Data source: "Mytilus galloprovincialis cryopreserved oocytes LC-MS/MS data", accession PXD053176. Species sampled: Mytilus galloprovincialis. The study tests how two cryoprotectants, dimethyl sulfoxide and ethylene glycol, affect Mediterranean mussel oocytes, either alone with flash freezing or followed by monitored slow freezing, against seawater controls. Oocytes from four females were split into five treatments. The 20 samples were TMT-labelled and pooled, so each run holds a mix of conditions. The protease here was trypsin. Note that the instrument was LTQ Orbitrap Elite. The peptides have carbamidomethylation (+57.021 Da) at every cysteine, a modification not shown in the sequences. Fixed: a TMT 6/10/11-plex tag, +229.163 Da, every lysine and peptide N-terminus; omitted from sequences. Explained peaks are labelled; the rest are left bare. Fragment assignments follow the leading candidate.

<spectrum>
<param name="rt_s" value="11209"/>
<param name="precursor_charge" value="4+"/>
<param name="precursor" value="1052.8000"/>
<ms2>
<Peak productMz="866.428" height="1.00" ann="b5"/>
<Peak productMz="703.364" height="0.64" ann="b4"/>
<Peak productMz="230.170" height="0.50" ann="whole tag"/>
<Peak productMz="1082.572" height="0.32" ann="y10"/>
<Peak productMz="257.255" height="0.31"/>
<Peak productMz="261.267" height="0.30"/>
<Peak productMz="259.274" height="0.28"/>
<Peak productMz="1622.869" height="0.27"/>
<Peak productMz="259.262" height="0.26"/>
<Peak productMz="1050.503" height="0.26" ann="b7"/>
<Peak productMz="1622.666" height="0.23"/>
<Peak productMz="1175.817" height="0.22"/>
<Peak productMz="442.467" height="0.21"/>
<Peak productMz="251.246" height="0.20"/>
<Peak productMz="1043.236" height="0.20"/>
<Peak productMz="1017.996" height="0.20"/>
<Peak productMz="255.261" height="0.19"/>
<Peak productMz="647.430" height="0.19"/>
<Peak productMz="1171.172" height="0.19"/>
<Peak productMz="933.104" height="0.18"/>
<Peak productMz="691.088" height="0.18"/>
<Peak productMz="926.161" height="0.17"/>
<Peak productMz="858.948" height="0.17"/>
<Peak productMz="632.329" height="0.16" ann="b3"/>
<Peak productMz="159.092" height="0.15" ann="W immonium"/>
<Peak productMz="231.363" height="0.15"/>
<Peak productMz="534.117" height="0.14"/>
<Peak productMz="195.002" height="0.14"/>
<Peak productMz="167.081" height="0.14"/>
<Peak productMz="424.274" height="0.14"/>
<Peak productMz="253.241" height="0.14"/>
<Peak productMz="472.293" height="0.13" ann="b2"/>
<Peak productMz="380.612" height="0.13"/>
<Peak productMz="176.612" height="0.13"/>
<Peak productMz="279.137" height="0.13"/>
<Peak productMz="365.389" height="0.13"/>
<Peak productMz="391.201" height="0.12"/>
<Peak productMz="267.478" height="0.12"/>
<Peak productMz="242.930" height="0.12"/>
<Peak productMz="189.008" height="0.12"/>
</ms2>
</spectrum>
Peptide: EICAYPSPSELNYWQAAEGIFIKPTESPVPTVR
Chance of being right: 0.60
Neutral mass: 4207.171 Da